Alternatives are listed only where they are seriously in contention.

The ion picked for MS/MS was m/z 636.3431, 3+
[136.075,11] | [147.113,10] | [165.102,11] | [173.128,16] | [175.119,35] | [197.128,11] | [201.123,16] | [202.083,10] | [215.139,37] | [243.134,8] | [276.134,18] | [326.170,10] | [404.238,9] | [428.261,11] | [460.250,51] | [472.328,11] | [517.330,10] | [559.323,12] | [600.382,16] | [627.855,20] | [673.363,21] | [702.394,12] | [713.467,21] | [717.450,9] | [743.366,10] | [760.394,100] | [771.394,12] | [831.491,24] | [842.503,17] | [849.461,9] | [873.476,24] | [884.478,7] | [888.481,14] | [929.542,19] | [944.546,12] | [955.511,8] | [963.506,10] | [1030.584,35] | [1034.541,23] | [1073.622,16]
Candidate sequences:
1. KFQIQGFNAISNVGLDR [99%]
Theoretical neutral mass: 1906.0061 Da; Precursor error: +0.7 ppm; Bond coverage: 9 of 16; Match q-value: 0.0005
Ion assignments:
int. IS-CO: 173.128
y1: 175.119
int. IS: 201.123
int. SN: 202.083
int. FQ: 276.134
y4: 460.250
y5: 559.323
y6: 673.363
b6: 702.394
y7-NH3: 743.366
y7: 760.394
b7: 849.461
y8: 873.476
b8: 963.506
b9: 1034.541

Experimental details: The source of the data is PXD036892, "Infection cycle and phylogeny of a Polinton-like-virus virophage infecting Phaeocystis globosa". The sample: method: Q Exactive HF. Protease used: trypsin. Peptide fragmentation: HCD.